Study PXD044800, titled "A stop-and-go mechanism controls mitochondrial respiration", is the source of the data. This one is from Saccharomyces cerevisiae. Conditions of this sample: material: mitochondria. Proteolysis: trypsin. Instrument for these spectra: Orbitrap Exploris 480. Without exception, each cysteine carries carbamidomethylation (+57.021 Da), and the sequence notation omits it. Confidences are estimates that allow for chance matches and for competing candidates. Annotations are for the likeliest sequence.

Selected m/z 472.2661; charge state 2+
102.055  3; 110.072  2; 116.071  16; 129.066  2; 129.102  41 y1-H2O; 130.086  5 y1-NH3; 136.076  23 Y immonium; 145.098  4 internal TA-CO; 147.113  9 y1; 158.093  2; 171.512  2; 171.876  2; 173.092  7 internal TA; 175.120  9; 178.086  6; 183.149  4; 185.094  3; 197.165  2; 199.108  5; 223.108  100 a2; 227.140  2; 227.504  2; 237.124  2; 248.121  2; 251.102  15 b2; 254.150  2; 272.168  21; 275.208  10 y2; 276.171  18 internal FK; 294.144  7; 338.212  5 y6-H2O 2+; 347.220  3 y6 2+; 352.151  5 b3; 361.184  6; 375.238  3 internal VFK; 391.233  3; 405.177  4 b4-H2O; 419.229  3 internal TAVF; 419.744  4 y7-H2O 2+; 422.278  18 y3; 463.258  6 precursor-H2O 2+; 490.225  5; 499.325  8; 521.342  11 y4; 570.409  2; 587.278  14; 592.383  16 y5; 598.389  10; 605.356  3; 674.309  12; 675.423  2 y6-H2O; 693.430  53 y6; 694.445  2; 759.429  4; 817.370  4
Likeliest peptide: SYTAVFKK [99%]
Molecular formula: C45H70N10O12; Precursor mass error: +0.2 ppm; Matched intensity: 68%; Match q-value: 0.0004; Source protein: External NADH-ubiquinone oxidoreductase 2, mitochondrial (NDE2, Q07500); Residues: 44-51; Organism: Saccharomyces cerevisiae